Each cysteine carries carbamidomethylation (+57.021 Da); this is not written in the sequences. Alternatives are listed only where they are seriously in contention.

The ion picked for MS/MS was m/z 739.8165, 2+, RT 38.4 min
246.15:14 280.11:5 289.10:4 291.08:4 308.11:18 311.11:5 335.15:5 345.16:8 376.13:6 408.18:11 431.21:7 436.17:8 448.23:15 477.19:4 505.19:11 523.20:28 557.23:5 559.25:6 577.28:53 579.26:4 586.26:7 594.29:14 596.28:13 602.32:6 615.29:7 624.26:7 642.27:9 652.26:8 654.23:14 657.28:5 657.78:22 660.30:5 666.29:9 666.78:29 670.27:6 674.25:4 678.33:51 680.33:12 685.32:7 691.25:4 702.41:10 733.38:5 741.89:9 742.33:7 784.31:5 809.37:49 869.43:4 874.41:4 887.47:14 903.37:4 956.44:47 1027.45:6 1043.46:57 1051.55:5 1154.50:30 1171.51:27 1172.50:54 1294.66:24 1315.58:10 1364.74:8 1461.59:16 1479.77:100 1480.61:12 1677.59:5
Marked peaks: a2 at 280.11, internal-CQ at 289.10, b2 at 308.11, y2 at 335.15, y3-NH3 at 431.21, b3 at 436.17, y3 at 448.23, b4-H2O at 505.19, b4 at 523.20, y4 at 577.28, y9++ at 586.26, a5 at 642.27, b5-H2O at 652.26, y10-H2O++ at 657.28, y10-NH3++ at 657.78, y10++ at 666.29, b5 at 670.27, y5 at 678.33, y6 at 809.37, y7 at 956.44, y8 at 1043.46, y9-NH3 at 1154.50, y9 at 1171.51
Ranked matches:
1. FCQSFMTELCR (confidence 99%)
Mods: only the fixed ones | Formula: C62H95N17O19S3 | Explained intensity: 50% | Bond coverage: 9 of 10 | Residues the ladder does not order: C10-R11

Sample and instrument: Organism(s): Flavobacterium johnsoniae. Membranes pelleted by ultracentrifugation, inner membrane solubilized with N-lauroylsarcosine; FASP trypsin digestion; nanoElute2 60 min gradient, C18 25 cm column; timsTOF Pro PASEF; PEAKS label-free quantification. Digestion protease: trypsin. Run on timsTOF Pro.